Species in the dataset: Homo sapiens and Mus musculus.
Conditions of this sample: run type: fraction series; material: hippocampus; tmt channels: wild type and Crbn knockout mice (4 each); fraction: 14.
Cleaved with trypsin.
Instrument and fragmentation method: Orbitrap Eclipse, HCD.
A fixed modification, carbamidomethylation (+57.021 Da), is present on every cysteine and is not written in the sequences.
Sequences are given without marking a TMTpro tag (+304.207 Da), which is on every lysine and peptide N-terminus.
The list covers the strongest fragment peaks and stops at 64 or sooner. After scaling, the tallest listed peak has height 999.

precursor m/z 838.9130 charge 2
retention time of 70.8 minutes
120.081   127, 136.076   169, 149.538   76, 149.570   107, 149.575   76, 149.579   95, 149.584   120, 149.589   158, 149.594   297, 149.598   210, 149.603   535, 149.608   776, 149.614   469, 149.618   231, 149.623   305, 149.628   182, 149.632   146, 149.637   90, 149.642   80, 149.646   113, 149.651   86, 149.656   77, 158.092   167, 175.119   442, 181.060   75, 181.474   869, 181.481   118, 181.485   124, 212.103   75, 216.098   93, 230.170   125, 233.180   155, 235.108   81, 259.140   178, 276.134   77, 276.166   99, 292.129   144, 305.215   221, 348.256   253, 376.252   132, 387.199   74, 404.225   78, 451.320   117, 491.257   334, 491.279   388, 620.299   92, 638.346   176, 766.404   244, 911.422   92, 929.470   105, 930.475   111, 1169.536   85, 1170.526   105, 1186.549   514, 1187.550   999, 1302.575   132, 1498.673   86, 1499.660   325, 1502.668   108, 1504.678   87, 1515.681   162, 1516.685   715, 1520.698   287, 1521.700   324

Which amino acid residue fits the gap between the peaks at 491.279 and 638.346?
A difference of 147.067 is observed; it matches phenylalanine (F), residue mass 147.068.

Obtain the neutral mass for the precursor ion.
1675.811 Da [(m/z − 1.00728) × 2].

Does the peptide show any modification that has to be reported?
None.

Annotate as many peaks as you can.
120.081 = F immonium; 136.076 = Y immonium; 158.092 = y1-NH3; 175.119 = y1; 259.140 = y2-NH3; 276.166 = y2; 305.215 = tag ion; 348.256 = a1; 376.252 = b1; 387.199 = y3-NH3; 404.225 = y3; 491.257 = y4; 491.279 = b2; 620.299 = y5; 638.346 = b3; 766.404 = b4; 911.422 = y7; 929.470 = b5; 930.475 = b5+i; 1169.536 = b7-NH3

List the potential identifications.
* ADFQYQESQTR 0.99

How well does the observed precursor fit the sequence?
A theoretical m/z of 838.9136 puts the error at -0.7 ppm.

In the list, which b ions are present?
b1, b2, b3, b4 and b5.

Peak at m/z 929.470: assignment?
The ion b5 gives the peak at m/z 929.470; it corresponds to the first 5 residues (ADFQY), charge 1+.